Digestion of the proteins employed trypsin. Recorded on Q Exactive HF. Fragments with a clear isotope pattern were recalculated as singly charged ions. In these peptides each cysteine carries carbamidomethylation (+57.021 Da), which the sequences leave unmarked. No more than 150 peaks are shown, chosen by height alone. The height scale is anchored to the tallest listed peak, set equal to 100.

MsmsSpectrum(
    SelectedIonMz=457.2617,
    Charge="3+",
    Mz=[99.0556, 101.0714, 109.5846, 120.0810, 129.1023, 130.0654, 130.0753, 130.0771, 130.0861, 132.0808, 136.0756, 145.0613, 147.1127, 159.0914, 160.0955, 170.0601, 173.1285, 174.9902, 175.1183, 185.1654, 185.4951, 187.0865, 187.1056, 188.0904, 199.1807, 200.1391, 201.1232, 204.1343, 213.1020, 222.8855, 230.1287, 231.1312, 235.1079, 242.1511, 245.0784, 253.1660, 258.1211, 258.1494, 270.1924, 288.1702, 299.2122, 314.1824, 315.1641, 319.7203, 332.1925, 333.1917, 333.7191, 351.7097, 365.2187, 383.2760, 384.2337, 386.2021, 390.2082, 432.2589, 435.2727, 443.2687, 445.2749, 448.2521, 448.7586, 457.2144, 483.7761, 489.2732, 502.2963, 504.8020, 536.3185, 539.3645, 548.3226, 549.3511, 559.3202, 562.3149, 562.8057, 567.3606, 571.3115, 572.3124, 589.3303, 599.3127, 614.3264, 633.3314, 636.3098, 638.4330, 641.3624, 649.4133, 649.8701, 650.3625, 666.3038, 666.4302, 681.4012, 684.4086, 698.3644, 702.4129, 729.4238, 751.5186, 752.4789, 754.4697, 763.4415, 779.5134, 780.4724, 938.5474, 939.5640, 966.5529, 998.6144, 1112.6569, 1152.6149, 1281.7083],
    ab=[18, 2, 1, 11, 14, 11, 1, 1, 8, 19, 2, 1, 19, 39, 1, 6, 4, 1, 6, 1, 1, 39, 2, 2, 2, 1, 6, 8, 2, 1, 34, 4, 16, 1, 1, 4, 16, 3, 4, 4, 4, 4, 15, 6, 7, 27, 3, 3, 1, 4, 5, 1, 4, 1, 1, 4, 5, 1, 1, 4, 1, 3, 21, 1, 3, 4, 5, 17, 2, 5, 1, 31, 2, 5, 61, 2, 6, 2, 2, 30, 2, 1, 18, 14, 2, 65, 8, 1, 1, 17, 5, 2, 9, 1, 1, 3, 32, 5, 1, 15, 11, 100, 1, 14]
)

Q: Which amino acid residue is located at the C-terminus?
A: It is lysine (K).

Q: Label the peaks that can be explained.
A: y9 = 1112.6569, imm W = 159.0914, a2 = 230.1287, y2 = 333.1917, y1 = 147.1127, y10^2 = 649.8701, b2 = 258.1211, y10-NH3 = 1281.7083, y1-H2O = 129.1023, y8 = 998.6144, y1-NH3 = 130.0861, internal NLR = 384.2337, y6 = 729.4238, y9-NH3^2 = 548.3226, y7^2 = 443.2687, a2 isotope = 231.1312, y3 = 432.2589, imm W isotope = 160.0955, y6^2 = 365.2187

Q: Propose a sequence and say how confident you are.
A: AWNLRPSLVWK
Chance of being right: 0.99

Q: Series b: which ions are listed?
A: b2.

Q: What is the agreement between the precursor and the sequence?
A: -2.5 ppm, based on a calculated m/z of 457.2628.

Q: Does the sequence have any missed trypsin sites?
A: None present.